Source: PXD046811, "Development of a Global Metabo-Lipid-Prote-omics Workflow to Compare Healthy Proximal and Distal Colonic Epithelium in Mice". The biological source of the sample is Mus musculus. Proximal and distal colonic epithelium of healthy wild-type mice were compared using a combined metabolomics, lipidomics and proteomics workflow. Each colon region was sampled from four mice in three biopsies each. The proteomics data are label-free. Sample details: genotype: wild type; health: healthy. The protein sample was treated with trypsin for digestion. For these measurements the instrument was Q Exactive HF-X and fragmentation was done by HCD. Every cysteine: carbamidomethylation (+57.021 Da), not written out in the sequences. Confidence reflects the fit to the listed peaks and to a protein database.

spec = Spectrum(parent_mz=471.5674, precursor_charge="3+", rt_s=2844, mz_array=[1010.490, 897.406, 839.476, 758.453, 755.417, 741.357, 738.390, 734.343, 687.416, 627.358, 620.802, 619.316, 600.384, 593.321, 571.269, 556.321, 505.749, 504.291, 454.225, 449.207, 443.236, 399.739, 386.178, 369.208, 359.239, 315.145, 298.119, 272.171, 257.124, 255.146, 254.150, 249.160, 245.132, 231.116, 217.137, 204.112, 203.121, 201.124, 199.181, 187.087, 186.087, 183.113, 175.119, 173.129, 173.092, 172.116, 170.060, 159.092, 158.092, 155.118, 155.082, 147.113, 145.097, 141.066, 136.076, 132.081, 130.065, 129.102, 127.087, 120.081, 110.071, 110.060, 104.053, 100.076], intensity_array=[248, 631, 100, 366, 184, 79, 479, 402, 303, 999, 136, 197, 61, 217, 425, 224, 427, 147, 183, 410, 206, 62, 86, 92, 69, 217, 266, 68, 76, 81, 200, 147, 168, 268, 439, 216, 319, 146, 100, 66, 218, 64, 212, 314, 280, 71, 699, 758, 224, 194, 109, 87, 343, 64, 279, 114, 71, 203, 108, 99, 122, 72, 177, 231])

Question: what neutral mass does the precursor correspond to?
Computed: 1411.680 Da. Method: (m/z − 1.00728) × 3.

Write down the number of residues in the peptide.
Residues: 12.

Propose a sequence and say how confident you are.
ATVMLYDDSNKR
Confidence in the match: 0.99

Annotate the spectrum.
897.406 is y7, 505.749 is y8 2+, 571.269 is y9 2+, 449.207 is y7 2+, 734.343 is y6, 145.097 is a2, 173.092 is b2, 136.076 is imm(Y), 1010.490 is y8, 158.092 is y1-NH3, 175.119 is y1, 254.150 is b3-H2O, 619.316 is y5, 104.053 is imm(M), 504.291 is y4, 620.802 is y10 2+, 155.082 is b2-H2O
Apparently also in the isolation window: WQAIGNPR, 2+, precursor 471.25. Ions: 272.171 is y2, 315.145 is b2, 443.236 is y4, 556.321 is y5, 627.358 is y6, 755.417 is y7